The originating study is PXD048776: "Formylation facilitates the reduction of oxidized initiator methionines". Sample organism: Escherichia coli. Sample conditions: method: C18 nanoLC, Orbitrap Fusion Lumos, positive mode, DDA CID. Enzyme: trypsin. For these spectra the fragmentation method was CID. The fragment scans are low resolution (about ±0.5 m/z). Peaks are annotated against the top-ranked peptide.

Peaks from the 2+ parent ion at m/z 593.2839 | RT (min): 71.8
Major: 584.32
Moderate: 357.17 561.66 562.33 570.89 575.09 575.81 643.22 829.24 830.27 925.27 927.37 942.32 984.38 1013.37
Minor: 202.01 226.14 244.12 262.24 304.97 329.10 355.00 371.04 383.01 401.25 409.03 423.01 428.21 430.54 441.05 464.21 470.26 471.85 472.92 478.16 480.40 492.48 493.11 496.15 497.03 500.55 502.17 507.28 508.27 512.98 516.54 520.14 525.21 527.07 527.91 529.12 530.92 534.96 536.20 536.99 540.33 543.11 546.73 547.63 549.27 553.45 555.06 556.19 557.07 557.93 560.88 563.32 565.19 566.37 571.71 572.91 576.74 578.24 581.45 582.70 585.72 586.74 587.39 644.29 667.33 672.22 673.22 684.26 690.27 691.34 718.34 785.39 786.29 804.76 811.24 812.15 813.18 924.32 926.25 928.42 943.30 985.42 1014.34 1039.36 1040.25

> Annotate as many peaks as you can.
{"584.32": "p-H2O++", "829.24": "y6", "942.32": "y7", "1013.37": "y8", "830.27": "y6 iso1", "925.27": "y7-NH3", "643.22": "y5", "357.17": "b4", "496.15": "y4", "507.28": "y8++", "329.10": "a4", "226.14": "b3-H2O", "1014.34": "y8 iso1", "943.30": "y7 iso1", "1039.36": "b9", "690.27": "b6", "644.29": "y5 iso1", "1040.25": "b9 iso1", "691.34": "b6 iso1", "497.03": "y4 iso1", "926.25": "y7-NH3 iso1"}

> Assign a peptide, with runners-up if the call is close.
ATAIWM[+15.9949]SFDK
Conf.: 99%

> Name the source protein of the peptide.
Signal peptidase I (lepB, P00803), residues 297 to 306.

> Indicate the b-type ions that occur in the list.
b4, b6 and b9.

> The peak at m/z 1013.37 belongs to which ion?
The signal at m/z 1013.37 corresponds to y8, namely the last 8 residues (AIWMSFDK), charge 1+.

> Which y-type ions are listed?
y4, y5, y6, y7 and y8.